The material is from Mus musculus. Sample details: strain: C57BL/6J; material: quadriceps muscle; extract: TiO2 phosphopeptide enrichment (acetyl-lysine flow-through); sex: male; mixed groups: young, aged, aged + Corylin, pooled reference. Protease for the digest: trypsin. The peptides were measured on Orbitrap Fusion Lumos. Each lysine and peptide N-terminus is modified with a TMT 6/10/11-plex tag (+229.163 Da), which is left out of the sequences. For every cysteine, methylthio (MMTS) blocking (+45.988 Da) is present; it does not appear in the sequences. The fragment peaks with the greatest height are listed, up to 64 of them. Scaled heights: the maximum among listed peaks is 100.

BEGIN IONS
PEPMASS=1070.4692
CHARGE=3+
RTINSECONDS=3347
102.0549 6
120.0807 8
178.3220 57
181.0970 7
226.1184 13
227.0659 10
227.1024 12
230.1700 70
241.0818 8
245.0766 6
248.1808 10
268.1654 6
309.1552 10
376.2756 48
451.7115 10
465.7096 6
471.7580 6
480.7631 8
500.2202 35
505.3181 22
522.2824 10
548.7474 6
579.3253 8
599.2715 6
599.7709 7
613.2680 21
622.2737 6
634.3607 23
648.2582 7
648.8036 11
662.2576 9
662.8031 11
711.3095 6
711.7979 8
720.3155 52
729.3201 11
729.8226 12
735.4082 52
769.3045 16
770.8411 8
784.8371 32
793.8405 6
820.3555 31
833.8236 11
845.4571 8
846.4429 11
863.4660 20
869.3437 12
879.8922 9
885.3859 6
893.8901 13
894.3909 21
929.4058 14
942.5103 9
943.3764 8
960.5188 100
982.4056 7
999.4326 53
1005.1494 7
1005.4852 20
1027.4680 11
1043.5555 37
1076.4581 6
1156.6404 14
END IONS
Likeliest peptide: HRECES[Phospho]PEVDEAFALT[Phospho]PQTEEK
Probability: 99%
Monoisotopic mass: 3208.3901 Da
Mass error: -1.3 ppm
Matched intensity: 76%
Bond coverage: 11 of 21
Observed mass: 3208.386 Da
Peak labels:
| m/z | ion |
|---|---|
| 960.5188 | y6 |
| 230.1700 | intact tag |
| 999.4326 | b6-H3PO4 |
| 720.3155 | b10-H3PO4^2 |
| 735.4082 | y4 |
| 376.2756 | y1 |
| 1043.5555 | y7-H3PO4 |
| 500.2202 | b6-H3PO4^2 |
| 784.8371 | b11-H3PO4^2 |
| 820.3555 | b12-H3PO4^2 |
| 634.3607 | y3 |
| 505.3181 | y2 |
| 613.2680 | b8-H3PO4^2 |
| 894.3909 | b13-H3PO4^2 isotope |
| 863.4660 | y5 |
| 769.3045 | b10^2 |
| 929.4058 | b14-H3PO4^2 |
| 1156.6404 | y8-H3PO4 |
| 893.8901 | b13-H3PO4^2 |
| 226.1184 | int. PQ |
| 869.3437 | b12^2 |
| 227.1024 | int. PE |
| 846.4429 | y5-NH3 |
| 662.8031 | b9-H3PO4^2 |
| 833.8236 | b11^2 |
| 227.0659 | int. DE-H2O |
| 522.2824 | y7-H3PO4^2 |
| 942.5103 | y6-H2O |
| 662.2576 | b8^2 |
| 845.4571 | y5-H2O |
| 120.0807 | imm. F |
| 480.7631 | y6^2 |
| 1076.4581 | b16-H3PO4^2 |
| 548.7474 | b7-H3PO4^2 |
| 465.7096 | b5^2 |
| 102.0549 | imm. E |
| 471.7580 | y6-H2O^2 |
| 245.0766 | int. DE |